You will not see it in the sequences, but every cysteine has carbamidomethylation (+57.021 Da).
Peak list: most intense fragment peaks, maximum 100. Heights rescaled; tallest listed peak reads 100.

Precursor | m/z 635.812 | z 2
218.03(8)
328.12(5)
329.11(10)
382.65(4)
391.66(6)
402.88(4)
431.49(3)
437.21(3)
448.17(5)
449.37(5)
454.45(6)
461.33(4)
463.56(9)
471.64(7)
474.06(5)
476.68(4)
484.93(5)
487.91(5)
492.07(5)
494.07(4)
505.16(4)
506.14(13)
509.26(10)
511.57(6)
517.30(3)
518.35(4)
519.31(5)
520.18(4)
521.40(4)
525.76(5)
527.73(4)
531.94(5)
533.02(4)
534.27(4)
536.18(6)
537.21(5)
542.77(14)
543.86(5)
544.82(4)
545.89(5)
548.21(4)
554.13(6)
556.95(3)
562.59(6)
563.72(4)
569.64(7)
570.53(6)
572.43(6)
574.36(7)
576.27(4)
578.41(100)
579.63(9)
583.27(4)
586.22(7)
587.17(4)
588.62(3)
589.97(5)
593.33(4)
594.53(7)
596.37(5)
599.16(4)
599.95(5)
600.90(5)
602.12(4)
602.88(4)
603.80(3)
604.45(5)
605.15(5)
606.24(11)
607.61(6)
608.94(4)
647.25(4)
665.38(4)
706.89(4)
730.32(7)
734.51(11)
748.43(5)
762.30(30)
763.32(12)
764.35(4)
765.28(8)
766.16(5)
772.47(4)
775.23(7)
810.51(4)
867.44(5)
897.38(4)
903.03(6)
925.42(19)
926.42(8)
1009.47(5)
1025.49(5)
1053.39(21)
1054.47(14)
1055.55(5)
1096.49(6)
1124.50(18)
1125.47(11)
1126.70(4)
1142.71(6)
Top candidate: DAYRQQYQAK - 0.99
PTMs: none; Elemental formula: C55H83N17O18; Intensity explained: 43%; Cleavages seen: 7 of 9; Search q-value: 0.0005; Order not shown by the fragments: Y3-R4
Annotated peaks: 218.03: y2 | 328.12: y3-H2O | 329.11: y3-NH3 | 506.14: b4 | 509.26: y4 | 542.77: y8++ | 578.41: y9++ | 606.24: a5 | 762.30: b6 | 763.32: b6 M+1 | 765.28: y6 | 925.42: b7 | 926.42: b7 M+1 | 1053.39: b8 | 1054.47: b8 M+1 | 1124.50: b9 | 1125.47: b9 M+1

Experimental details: Taxonomy: Schizosaccharomyces pombe OY26. Conditions of this sample: strain: oy26; material: whole cell lysate; extract: in-gel digest with AspN. Proteins were proteolysed with Asp-N. MS instrument: LTQ Orbitrap Elite | fragmentation: CID. Fragments were measured at unit resolution, so match them within 0.5 m/z.